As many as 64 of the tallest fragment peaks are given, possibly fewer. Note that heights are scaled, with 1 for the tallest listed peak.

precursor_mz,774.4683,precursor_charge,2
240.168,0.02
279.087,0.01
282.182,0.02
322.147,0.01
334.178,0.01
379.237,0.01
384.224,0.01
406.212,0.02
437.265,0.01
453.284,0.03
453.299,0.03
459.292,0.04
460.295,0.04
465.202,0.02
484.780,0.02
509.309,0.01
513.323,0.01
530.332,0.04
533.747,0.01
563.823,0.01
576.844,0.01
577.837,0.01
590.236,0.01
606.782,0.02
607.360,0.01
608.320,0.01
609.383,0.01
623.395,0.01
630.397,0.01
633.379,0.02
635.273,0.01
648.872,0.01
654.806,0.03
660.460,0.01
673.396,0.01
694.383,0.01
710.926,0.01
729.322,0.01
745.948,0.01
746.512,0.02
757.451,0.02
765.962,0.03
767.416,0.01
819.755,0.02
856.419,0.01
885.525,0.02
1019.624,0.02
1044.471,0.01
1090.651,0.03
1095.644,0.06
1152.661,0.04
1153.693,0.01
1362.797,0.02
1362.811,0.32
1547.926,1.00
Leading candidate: GKPLGPIQQVAPSKK (confidence 99%)
Formula: C70H122N20O19
Precursor mass error: +1.6 ppm
Backbone bonds with an ion: 9 of 14
Order not fixed by the main ion series: P6-I7, Q9-V10, P12-K15
Interpreted peaks:
379.237: y7 2+
384.224: internal APSK
453.284: b5
459.292: y4
530.332: y5
576.844: y11 2+
633.379: y12 2+
673.396: y13-NH3 2+
745.948: y14 2+
757.451: y7
765.962: precursor-NH3 2+
885.525: y8
1095.644: y10
1152.661: y11
1362.811: y13
1547.926: precursor

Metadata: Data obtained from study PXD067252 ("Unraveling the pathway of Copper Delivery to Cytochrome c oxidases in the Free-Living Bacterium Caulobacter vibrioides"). Origin (species): Caulobacter vibrioides NA1000. Recorded for this sample: strain: NA1000; material: whole cells. Proteolytic enzyme: trypsin. The instrument used was timsTOF Pro.